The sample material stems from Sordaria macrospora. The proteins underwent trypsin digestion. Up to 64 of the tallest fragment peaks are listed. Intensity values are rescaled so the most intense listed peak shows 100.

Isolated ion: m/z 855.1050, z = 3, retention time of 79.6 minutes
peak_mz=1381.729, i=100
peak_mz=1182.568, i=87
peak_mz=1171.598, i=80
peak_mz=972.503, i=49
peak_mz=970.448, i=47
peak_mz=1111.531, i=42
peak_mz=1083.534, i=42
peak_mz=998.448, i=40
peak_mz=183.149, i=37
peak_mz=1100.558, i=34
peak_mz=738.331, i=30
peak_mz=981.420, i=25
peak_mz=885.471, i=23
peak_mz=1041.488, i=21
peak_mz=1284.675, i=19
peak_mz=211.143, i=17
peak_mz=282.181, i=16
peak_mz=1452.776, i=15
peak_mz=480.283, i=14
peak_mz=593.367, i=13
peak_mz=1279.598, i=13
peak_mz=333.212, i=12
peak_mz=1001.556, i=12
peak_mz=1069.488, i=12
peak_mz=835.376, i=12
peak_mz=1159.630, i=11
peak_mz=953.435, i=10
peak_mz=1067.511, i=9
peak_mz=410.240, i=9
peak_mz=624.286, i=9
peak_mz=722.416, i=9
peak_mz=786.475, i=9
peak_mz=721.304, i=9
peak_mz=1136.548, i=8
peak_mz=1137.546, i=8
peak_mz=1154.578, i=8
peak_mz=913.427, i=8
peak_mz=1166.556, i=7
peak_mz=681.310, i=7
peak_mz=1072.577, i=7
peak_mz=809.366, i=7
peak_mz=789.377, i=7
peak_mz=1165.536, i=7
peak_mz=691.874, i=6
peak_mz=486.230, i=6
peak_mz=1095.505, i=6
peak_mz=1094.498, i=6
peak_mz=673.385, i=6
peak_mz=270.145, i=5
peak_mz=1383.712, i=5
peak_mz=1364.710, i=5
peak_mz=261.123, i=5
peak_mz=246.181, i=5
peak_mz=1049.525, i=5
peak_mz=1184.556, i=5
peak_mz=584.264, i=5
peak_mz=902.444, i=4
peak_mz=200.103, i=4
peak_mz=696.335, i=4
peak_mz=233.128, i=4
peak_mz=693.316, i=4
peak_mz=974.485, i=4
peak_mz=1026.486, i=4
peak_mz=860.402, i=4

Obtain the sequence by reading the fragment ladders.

The precursor at m/z 855.1050 with charge 3+ has a neutral mass of 2562.293 Da.

y ions read from the C-terminal end; the starting point is water plus a proton (19.018):
y2 246.181: +227.163 = possibly K + V (order not shown)
y3 333.212: +87.031 = S
y4 480.283: +147.071 = F
y5 593.367: +113.084 = L/I
y6 722.416: +129.049 = E
y7 885.471: +163.055 = Y
y8 972.503: +87.032 = S
y9 1100.558: +128.055 = Q
y10 1171.598: +71.040 = A
y11 1284.675: +113.077 = L/I
y12 1381.729: +97.054 = P
y13 1452.776: +71.047 = A
Gap from the last y ion to MH+: 1110.52 = a gap that this step does not resolve

Beginning at a proton (1.007), read the b ions from the N-terminus:
b ion 624.286: +623.279 = a gap that this step does not resolve
b ion 738.331: +114.045 = N
b ion 835.376: +97.045 = P
b ion 998.448: +163.072 = Y
b ion 1111.531: +113.083 = L/I
b ion 1182.568: +71.037 = A

These singly charged ions give only part of the sequence: [623.279 Da]NPYLAPLAQSYELFS[227.163 Da]. Read L as L or I.

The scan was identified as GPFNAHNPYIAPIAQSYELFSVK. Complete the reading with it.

GPFNAH accounts for the 623.279 gap (calc. 623.282).
VK accounts for the 227.163 gap (calc. 227.163).
Its calculated mass is 2562.291 Da, and the precursor gives 2562.293.

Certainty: 99%
Assignments: [(183.149, "internal-PI-CO"), (200.103, "internal-AQ"), (211.143, "internal-PI"), (233.128, "internal-PY-CO"), (246.181, "y2"), (261.123, "internal-PY"), (282.181, "internal-IAP"), (333.212, "y3"), (410.240, "internal-PIAQ"), (480.283, "y4"), (593.367, "y5"), (624.286, "b6"), (681.310, "internal-PFNAHN"), (721.304, "b7-NH3"), (722.416, "y6"), (738.331, "b7"), (835.376, "b8"), (885.471, "y7"), (970.448, "a9"), (972.503, "y8"), (981.420, "b9-NH3"), (998.448, "b9"), (1083.534, "y9-NH3"), (1094.498, "b10-NH3"), (1095.505, "b10-NH3 iso1"), (1100.558, "y9"), (1111.531, "b10"), (1154.578, "y10-NH3"), (1165.536, "b11-NH3"), (1171.598, "y10"), (1182.568, "b11"), (1284.675, "y11"), (1364.710, "y12-NH3"), (1381.729, "y12"), (1452.776, "y13")]